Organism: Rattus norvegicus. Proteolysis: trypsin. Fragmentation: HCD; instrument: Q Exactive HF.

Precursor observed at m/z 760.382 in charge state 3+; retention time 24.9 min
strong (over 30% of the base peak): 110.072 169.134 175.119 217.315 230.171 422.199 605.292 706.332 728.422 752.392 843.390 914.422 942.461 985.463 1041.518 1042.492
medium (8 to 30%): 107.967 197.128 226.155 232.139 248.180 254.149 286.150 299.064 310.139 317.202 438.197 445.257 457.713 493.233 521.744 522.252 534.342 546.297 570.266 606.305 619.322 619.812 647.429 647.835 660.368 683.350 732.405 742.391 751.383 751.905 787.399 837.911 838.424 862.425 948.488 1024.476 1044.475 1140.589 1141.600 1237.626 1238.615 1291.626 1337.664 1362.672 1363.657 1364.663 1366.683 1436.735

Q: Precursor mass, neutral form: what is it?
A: 2278.124 Da, calculated as (m/z − 1.00728) × 3.

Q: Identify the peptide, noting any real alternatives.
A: (+229.16)-TC(+57.02)NPPDAGPVVVHC(+57.02)SAGVGR, high

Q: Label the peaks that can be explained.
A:
175.119 → y1
232.139 → y2
546.297 → y6
706.332 → y7
843.390 → y8
422.199 → y8++
942.461 → y9
1041.518 → y10
1140.589 → y11
1237.626 → y12
619.322 → y12++
647.835 → y13++
683.350 → y14++
837.911 → y17++
605.292 → b3
914.422 → b6
985.463 → b7
1042.492 → b8
1238.615 → b10
1337.664 → b11
1436.735 → b12
787.399 → b13++
1024.476 → b8-H2O
1044.475 → b19-NH3++
169.134 → int(PV-CO)
197.128 → int(PV)
254.149 → int(GPV)
310.139 → int(PPD)
438.197 → int(PPDAG)
110.072 → H immonium
230.171 → intact tag
1141.600 → y11 M+1

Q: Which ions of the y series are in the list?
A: y1, y2, y6, y7, y8, y9, y10, y11, y12, y13, y14 and y17.

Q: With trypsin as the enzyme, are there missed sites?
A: The peptide contains none.

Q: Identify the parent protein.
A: Receptor-type tyrosine-protein phosphatase S (Ptprs, Q64605), residues 1535 to 1554 (not unique: other genes encoding it, 3).